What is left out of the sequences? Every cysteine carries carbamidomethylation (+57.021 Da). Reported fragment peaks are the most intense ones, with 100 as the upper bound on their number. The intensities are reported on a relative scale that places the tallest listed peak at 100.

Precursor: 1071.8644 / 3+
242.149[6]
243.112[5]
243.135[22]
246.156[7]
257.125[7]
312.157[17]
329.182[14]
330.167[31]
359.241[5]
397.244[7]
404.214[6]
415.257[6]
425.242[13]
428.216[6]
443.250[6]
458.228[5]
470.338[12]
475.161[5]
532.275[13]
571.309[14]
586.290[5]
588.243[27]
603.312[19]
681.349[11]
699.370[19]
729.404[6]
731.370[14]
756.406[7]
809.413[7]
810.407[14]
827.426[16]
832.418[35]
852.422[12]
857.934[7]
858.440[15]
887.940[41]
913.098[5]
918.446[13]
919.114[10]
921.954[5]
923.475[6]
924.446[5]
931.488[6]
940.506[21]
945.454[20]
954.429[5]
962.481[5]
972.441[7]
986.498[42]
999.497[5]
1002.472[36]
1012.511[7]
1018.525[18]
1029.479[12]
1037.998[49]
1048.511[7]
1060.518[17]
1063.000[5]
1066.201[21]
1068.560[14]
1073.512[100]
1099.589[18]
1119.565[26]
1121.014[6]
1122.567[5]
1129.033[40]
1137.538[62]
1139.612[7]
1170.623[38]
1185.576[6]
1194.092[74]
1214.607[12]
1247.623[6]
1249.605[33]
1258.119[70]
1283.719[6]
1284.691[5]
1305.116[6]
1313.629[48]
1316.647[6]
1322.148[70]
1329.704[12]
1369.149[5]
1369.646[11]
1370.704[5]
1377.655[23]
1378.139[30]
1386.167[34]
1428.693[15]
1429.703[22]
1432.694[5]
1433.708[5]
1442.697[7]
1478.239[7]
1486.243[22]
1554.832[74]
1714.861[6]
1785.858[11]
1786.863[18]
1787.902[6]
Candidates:
- LESLQQQLQAANDARDNAQTSVTQAQQEK | 99%
Modified residues: none | Formula: C130H217N43O52 | Monoisotopic mass: 3212.5658 Da | Precursor error: +1.7 ppm | Intensity explained: 68% | Cleavages seen: 23 of 28 | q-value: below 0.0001 | Protein: Nuclear mitotic apparatus protein 1 (Numa1, E9Q7G0) | Residues: 611-639 | Species: Mus musculus
Peak identities: {"1073.512": "y_20++", "1194.092": "y_22++", "1258.119": "y_23++", "1322.148": "y_24++", "1137.538": "y_21++", "1037.998": "y_19++", "1313.629": "y_24-NH3++", "887.940": "y_16++", "1129.033": "y_21-NH3++", "1002.472": "y_18++", "832.418": "y_7", "1386.167": "y_25++", "1249.605": "y_23-NH3++", "330.167": "b_3", "1119.565": "y_10", "1377.655": "y_25-NH3++", "243.135": "b_2", "1486.243": "y_27++", "1066.201": "precursor-NH3+++", "940.506": "b_8", "945.454": "y_17++", "603.312": "y_5", "699.370": "b_6", "1018.525": "y_9", "312.157": "b_3-H2O", "827.426": "b_7", "1068.560": "b_9", "810.407": "b_7-NH3", "731.370": "y_6", "329.182": "int(SLQ)", "571.309": "b_5", "532.275": "y_4", "425.242": "b_4-H2O", "1029.479": "y_19-NH3++", "852.422": "y_15++", "681.349": "b_6-H2O", "1139.612": "b_10", "809.413": "b_7-H2O", "1442.697": "y_26++", "257.125": "int(QQ)", "404.214": "y_3", "1185.576": "y_22-NH3++", "931.488": "y_8", "443.250": "b_4", "242.149": "int(LQ)", "923.475": "b_8-NH3", "1247.623": "y_11", "415.257": "a_4", "1433.708": "y_26-H2O++", "1122.567": "b_10-NH3", "458.228": "int(ESLQ)", "586.290": "y_5-NH3", "1432.694": "y_13"}
Likely interfering peptide: IADQCPSSLAIQENANALAR/2 at m/z 1071.54, with y_2 246.156, y_3 359.241, b_4 428.216, b_5 588.243, y_7 729.404, y_8 858.440, b_9 972.441, y_9 986.498, y_10 1099.589, y_11 1170.623, y_15 1554.832, y_16 1714.861

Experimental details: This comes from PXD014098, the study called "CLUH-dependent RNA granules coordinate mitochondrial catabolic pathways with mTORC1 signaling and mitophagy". Sample origin: Mus musculus. Experimental condition: material: primary hepatocytes; genotype: liver-specific Cluh knockout. The digest was prepared with trypsin. Fragmentation was carried out by HCD, with Q Exactive as the instrument.